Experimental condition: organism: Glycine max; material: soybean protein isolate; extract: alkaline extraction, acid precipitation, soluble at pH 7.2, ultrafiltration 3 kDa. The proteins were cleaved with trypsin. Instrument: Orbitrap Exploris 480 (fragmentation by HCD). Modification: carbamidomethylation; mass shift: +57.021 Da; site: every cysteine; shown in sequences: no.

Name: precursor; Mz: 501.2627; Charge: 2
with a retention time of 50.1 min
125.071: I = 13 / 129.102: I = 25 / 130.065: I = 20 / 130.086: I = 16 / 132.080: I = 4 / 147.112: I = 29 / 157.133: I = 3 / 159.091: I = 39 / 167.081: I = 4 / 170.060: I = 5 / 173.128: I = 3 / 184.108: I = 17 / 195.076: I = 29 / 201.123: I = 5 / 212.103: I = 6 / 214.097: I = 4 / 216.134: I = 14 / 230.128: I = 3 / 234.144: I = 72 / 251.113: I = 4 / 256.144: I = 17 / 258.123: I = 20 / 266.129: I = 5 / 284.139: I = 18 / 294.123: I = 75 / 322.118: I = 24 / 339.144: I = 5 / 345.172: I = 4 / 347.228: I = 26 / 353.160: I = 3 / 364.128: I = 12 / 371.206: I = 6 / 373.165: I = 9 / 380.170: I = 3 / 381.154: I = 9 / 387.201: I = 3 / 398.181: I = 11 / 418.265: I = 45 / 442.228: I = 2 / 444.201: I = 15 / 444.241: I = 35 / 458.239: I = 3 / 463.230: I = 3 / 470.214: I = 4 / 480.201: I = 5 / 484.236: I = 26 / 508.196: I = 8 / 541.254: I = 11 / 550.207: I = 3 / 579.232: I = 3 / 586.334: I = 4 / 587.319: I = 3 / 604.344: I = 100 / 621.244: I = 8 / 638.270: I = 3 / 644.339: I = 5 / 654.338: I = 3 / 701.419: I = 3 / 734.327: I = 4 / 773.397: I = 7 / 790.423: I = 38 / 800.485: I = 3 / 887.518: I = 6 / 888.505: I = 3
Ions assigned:
- 604.344: y5
- 234.144: y2
- 418.265: y4
- 159.091: immonium W
- 790.423: y6
- 444.241: y7²⁺
- 195.076: b2-NH3
- 147.112: y1
- 347.228: y3
- 129.102: y1-H2O
- 258.123: int WA
- 284.139: int PW
- 256.144: int PW-CO
- 184.108: a2
- 130.086: y1-NH3
- 444.201: int WWA
- 216.134: y2-H2O
- 541.254: int PWWA
- 398.181: b3
- 381.154: b3-NH3
- 373.165: int WW
- 773.397: y6-NH3
- 371.206: int WAI
- 212.103: b2
- 201.123: y4-NH3²⁺
- 470.214: int PWW
- 345.172: int WW-CO
- 586.334: y5-H2O
- 387.201: y6-NH3²⁺
- 458.239: int WAIS
- 230.128: int WA-CO
- 380.170: b3-H2O
- 654.338: int PWWAI
- 587.319: y5-NH3
- 638.270: b5-NH3
Proposed peptide: NPWWAISK 99%
PTMs: none | Calculated mass: 1000.5131 Da | Intensity explained: 71% | Bonds covered: 7 of 7 | From protein: Uncharacterized protein (LOC100798239, I1KYW3) | Position in protein: 112-119 | Organism: Glycine max | Precursor neutral mass: 1000.511 Da | Order not shown by the fragments: none